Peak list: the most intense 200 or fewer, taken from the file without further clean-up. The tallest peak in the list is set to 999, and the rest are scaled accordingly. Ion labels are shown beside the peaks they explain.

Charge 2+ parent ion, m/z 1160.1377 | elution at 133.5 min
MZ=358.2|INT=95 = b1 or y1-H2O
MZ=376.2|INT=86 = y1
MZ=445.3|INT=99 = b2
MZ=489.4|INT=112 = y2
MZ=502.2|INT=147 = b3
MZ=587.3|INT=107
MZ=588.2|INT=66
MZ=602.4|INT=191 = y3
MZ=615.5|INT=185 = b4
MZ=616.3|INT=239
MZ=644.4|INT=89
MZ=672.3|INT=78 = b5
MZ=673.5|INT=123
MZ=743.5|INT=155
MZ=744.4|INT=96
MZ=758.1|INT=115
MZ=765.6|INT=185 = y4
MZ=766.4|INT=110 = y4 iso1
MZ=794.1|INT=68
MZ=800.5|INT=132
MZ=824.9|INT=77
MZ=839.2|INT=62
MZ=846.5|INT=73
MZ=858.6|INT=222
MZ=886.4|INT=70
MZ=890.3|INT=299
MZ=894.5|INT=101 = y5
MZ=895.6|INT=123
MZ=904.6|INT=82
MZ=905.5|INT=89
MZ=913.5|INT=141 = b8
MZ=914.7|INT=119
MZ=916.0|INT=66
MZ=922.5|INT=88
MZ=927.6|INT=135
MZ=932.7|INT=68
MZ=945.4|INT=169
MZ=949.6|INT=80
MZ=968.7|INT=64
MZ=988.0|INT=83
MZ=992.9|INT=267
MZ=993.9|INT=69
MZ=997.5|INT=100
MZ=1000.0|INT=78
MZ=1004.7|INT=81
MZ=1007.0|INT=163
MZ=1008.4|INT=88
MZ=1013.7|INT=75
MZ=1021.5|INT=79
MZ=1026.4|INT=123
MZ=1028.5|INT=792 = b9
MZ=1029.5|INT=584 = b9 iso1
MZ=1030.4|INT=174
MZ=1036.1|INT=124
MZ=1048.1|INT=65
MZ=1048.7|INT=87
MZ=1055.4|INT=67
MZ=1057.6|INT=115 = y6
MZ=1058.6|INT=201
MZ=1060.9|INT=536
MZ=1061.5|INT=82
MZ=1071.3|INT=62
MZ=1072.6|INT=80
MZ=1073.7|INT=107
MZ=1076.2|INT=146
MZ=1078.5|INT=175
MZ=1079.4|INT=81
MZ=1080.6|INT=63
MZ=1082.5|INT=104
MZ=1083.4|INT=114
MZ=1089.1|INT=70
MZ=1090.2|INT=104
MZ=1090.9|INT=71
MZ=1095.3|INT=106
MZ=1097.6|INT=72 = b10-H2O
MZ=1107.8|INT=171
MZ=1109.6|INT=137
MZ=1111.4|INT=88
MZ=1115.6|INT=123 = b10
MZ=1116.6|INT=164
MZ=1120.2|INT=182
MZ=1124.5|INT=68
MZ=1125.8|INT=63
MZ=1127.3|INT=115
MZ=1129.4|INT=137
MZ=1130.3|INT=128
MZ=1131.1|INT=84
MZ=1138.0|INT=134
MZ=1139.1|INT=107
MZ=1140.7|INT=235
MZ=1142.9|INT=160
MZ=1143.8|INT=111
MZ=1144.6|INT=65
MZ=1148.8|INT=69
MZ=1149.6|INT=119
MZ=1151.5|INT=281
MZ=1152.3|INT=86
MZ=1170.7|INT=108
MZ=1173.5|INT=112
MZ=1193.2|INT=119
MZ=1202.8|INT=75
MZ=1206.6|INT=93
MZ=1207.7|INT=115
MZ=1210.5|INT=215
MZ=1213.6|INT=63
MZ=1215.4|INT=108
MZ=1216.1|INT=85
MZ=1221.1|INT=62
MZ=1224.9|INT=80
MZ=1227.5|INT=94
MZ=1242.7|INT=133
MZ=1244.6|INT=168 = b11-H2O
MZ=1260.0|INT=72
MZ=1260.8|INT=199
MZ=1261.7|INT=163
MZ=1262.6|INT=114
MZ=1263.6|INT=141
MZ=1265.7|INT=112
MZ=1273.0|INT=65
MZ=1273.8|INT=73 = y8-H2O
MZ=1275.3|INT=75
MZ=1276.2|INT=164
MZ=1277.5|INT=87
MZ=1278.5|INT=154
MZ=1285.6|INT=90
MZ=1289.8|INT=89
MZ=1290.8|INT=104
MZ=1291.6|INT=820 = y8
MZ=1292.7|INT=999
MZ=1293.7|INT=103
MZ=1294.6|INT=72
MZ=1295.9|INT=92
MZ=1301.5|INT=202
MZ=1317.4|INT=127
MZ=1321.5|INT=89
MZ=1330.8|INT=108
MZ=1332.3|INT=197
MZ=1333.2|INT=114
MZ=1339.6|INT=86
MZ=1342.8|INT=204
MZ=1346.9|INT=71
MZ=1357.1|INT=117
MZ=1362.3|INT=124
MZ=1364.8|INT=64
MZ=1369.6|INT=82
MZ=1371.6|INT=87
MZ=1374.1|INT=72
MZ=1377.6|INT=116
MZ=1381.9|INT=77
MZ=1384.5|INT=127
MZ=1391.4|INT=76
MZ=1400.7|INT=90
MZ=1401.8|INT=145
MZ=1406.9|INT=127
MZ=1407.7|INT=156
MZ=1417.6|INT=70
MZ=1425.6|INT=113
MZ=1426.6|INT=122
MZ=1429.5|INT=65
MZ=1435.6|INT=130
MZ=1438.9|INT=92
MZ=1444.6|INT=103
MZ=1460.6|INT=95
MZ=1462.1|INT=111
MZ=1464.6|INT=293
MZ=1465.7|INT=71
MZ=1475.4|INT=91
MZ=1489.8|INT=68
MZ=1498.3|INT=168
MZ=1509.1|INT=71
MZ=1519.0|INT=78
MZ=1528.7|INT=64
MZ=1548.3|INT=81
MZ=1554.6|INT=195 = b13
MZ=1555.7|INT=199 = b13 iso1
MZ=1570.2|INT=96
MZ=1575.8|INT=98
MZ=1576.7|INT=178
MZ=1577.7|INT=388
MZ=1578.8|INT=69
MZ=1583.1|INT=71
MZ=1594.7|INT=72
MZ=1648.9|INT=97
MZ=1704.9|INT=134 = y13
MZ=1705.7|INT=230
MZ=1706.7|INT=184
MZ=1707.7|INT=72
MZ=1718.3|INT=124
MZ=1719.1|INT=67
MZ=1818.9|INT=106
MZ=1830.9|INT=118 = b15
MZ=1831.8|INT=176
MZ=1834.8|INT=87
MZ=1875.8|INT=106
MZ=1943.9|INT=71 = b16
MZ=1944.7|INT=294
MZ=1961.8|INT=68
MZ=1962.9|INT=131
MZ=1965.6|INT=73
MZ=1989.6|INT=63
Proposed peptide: (tmt)-QSGLGAGLDSFYEYLLK(tmt), 0.99
PTMs: a TMT 6/10/11-plex tag on the N-terminus and a TMT 6/10/11-plex tag on K17
Molecular formula: C102[13C]8H169N21[15N]2O31
Calculated mass: 2318.2564 Da
Intensity explained: 19%
Cleavages seen: 13 of 16
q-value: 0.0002
Neutral mass: 2318.261 Da

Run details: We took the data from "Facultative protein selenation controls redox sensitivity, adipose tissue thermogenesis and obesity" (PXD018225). Organism of origin: Mus musculus. Digested with trypsin. The fragmentation method was CID, and the measurements were made on LTQ Orbitrap Velos. Fragment tolerance: 0.5 m/z.